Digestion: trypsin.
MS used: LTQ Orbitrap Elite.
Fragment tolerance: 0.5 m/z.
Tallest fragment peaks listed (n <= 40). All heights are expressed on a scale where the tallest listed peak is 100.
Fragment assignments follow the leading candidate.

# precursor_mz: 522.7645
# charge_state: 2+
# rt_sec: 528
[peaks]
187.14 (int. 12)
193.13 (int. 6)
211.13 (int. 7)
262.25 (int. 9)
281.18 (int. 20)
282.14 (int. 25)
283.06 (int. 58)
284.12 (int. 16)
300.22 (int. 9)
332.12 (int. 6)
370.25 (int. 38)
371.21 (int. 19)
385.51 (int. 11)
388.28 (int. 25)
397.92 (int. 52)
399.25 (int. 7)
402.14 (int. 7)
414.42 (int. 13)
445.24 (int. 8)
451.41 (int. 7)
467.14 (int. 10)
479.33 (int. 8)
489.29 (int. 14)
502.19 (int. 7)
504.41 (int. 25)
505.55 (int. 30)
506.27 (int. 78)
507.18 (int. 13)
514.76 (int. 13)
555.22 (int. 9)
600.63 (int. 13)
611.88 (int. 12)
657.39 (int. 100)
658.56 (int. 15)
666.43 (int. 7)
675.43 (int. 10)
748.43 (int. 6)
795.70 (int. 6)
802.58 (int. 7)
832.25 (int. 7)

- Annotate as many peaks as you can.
  y3 385.51
y6 600.63
y7 657.39
y8++ 397.92
y9++ 479.33
b3 388.28
b4 445.24
b5 502.19
b3-H2O 370.25
y7 isotope 658.56

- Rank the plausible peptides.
  SYHGGSAPLR (99%)

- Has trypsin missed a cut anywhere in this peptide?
  None.